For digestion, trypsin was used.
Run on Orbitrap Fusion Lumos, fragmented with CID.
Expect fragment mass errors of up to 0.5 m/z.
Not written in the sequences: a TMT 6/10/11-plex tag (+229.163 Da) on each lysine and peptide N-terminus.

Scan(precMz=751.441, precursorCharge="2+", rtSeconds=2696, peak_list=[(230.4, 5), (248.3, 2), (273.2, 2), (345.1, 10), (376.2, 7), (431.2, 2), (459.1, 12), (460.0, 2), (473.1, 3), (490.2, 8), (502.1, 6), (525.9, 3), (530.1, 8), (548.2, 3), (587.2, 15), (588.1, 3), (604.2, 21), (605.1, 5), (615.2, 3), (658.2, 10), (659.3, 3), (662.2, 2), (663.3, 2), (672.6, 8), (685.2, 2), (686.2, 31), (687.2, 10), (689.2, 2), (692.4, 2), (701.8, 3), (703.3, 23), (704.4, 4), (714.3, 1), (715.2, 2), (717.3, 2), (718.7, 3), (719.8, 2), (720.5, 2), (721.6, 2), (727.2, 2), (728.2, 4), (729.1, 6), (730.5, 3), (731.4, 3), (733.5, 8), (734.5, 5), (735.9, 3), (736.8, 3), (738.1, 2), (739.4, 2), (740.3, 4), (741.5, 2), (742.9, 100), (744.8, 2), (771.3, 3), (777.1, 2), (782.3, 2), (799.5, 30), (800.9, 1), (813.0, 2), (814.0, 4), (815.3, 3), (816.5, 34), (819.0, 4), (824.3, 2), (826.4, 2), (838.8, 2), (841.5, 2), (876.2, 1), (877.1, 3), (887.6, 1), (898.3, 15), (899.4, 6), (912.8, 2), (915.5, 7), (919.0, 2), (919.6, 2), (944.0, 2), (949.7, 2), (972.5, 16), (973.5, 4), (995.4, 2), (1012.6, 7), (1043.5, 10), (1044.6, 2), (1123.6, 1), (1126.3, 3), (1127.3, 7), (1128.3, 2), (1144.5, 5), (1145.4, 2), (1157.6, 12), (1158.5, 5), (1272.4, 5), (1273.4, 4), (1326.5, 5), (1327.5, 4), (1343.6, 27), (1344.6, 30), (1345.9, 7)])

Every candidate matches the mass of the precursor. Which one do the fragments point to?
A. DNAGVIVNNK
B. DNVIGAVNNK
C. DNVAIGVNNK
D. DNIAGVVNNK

Selected: A, DNAGVIVNNK.

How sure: 99%
Ions assigned:
* 345.1 = b1
* 376.2 = y1
* 431.2 = a2
* 459.1 = b2
* 460.0 = b2 iso1
* 473.1 = y2-NH3
* 490.2 = y2
* 502.1 = a3
* 530.1 = b3
* 587.2 = b4
* 588.1 = b4 iso1
* 604.2 = y3
* 605.1 = y3 iso1
* 658.2 = a5
* 686.2 = b5
* 687.2 = b5 iso1
* 703.3 = y4
* 704.4 = y4 iso1
* 771.3 = a6
* 799.5 = b6 or y5-NH3
* 816.5 = y5
* 898.3 = b7
* 899.4 = b7 iso1
* 915.5 = y6
* 972.5 = y7
* 973.5 = y7 iso1
* 1012.6 = b8
* 1043.5 = y8
* 1044.6 = y8 iso1
* 1157.6 = y9
* 1158.5 = y9 iso1